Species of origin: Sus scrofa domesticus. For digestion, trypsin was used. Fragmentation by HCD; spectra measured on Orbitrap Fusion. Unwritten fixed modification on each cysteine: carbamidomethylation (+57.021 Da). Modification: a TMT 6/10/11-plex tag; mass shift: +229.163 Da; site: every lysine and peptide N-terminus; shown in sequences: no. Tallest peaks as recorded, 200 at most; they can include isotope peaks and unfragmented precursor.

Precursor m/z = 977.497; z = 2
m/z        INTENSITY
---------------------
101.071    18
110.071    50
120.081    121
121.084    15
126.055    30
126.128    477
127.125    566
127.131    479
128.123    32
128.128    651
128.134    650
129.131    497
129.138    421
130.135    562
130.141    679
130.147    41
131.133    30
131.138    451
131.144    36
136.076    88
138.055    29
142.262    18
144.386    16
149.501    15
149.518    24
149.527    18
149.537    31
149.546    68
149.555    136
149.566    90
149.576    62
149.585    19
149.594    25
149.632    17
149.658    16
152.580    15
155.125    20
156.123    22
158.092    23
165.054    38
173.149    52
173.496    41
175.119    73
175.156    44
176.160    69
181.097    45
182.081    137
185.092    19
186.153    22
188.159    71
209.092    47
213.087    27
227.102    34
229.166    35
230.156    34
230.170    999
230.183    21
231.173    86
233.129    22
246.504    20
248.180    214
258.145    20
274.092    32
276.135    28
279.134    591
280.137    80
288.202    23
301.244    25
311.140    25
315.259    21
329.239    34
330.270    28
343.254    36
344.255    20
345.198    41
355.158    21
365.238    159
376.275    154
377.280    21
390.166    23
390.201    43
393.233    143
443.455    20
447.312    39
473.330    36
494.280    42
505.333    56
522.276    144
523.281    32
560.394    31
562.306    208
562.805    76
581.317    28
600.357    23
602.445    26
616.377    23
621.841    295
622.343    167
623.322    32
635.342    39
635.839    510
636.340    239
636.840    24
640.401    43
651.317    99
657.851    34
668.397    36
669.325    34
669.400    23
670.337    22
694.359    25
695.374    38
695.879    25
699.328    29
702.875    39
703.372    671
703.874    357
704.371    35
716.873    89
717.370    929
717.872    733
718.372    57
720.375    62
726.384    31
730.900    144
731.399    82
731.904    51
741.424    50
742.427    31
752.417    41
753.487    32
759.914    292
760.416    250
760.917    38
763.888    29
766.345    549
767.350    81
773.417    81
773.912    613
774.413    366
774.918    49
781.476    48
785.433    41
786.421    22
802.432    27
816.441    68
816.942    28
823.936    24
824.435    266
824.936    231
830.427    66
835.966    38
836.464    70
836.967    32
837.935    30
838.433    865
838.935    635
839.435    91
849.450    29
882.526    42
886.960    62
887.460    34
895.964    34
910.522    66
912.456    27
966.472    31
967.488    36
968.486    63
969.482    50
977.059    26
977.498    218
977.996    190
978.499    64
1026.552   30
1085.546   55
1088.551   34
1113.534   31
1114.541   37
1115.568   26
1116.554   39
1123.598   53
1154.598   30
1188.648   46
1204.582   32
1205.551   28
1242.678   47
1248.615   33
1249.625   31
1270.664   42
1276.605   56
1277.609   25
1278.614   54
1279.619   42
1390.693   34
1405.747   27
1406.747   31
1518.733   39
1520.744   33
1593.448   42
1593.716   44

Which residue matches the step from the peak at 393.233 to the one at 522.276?
The difference is 129.043, which corresponds to glutamate (E), residue mass 129.043.

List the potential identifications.
YEEDKFYLEPY
Confidence: high
Lower-ranked matches: nothing close

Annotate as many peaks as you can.
230.17 tag ion | 717.37 b7++ | 838.43 b9++ | 717.87 b7++ 13C | 130.14 tag reporter | 128.13 tag reporter | 128.13 tag reporter | 838.94 b9++ 13C | 773.91 b8++ | 279.13 y2+ | 127.13 tag reporter | 130.14 tag reporter | 766.35 b4+ | 635.84 b6++ | 129.13 tag reporter | 127.13 tag reporter | 126.13 tag reporter | 131.14 tag reporter | 129.14 tag reporter | 774.41 b8++ 13C | 636.34 b6++ 13C | 977.50 prec++ | 562.31 b5++ | 978.00 prec++ 13C | 365.24 a1+ | 522.28 b2+ | 393.23 b1+ | 182.08 y1+ | 120.08 immonium F | 651.32 b3+ | 839.44 b9++ 13C2 | 136.08 immonium Y | 231.17 tag ion 13C | 767.35 b4+ 13C | 280.14 y2+ 13C | 562.81 b5++ 13C | 978.50 prec++ 13C2 | 968.49 prec-H2O++ | 886.96 b10++ | 718.37 b7++ 13C2 | 505.33 int(KF) | 1123.60 b5+ | 774.92 b8++ 13C2 | 781.48 int(KFYL) | 209.09 int(EP-H2O) | 1242.68 a6+ | 1188.65 y7+ | 1270.66 b6+ | 494.28 a2+ | 130.15 tag reporter | 668.40 int(KFY) | 131.14 tag reporter | 227.10 int(EP) | 887.46 b10++ 13C | 623.32 a3+ | 128.12 tag reporter | 523.28 b2+ 13C | 131.13 tag reporter | 311.14 int(FY) | 636.84 b6++ 13C2 | 669.40 int(KFY) 13C | 390.17 y3-H2O+ | 121.08 immonium F 13C

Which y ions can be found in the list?
y1, y2 and y7.

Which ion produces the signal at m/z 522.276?
Identity of m/z 522.276: b2+ - the first 2 residues (YE), charge 1+.

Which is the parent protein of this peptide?
Cytochrome b-c1 complex subunit 7 (UQCRB, A0A4X1U2M7), residues 84 to 94.